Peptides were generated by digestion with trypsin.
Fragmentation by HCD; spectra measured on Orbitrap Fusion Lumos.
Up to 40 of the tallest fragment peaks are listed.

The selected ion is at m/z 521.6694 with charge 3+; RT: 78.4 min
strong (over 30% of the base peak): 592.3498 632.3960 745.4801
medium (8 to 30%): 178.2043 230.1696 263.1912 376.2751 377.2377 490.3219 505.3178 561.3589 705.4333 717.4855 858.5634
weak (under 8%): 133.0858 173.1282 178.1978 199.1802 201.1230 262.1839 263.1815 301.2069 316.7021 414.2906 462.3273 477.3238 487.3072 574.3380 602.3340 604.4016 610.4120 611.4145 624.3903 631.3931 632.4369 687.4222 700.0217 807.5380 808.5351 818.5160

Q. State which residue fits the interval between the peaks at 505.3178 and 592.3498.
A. Difference 87.0320, in line with serine (S) (residue mass 87.0320).

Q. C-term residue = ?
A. K = lysine.

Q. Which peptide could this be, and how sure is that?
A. [TMT6plex]-FIAAIILSEK[TMT6plex] (prob. 0.99)

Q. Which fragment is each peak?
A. 173.13 = int. LS-CO | 201.12 = int. LS | 230.17 = tag ion | 376.28 = y1 | 377.24 = b1 | 462.33 = a2 | 487.31 = y2-H2O | 490.32 = b2 | 505.32 = y2 | 561.36 = b3 | 574.34 = y3-H2O | 592.35 = y3 | 604.40 = a4 | 632.40 = b4 | 687.42 = y4-H2O | 705.43 = y4 | 717.49 = a5 | 745.48 = b5 | 818.52 = y5 | 858.56 = b6

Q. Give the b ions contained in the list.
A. b1, b2, b3, b4, b5 and b6.